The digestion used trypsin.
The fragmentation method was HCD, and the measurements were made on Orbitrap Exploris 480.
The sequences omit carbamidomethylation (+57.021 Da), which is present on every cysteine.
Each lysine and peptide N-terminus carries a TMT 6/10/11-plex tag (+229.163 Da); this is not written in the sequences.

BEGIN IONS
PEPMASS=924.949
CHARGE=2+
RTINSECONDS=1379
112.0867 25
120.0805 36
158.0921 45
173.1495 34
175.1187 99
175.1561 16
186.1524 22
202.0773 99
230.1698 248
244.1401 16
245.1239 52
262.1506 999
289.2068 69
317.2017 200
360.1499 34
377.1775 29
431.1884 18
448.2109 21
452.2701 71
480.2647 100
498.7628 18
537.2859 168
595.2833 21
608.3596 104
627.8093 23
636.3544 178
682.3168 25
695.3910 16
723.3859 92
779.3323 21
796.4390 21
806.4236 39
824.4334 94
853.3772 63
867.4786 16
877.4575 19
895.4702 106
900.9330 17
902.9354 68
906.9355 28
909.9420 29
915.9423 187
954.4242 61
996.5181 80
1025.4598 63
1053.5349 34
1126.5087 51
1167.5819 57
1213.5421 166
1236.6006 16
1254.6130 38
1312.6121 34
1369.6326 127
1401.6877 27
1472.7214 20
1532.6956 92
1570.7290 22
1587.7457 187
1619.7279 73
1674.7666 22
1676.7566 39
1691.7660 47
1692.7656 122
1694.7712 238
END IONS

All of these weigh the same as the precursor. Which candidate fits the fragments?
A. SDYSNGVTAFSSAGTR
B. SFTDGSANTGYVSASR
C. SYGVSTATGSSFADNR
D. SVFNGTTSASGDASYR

Option C. Matching b and y ions: 13 for A, 6 for B, 19 for C and 4 for D.

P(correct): 99%
Assigned peaks: cleaved tag at 230.17, b1 at 317.20, precursor-H2O++ at 915.94, b4 at 636.35, b3 at 537.29, y12 at 1213.54, y14 at 1369.63, b7 at 895.47, a4 at 608.36, b2 at 480.26, y1 at 175.12, b6 at 824.43, b5 at 723.39, y15 at 1532.70, b8 at 996.52, a2 at 452.27, a1 at 289.21, y10 at 1025.46, y8 at 853.38, y9 at 954.42, y11 at 1126.51, y1-NH3 at 158.09, b6-H2O at 806.42, Imm-F at 120.08, b9 at 1053.53, y13 at 1312.61, Imm-R-NH3 at 112.09, b15 at 1674.77, a6 at 796.44, y7-NH3 at 779.33, b7-H2O at 877.46, a7 at 867.48, a5 at 695.39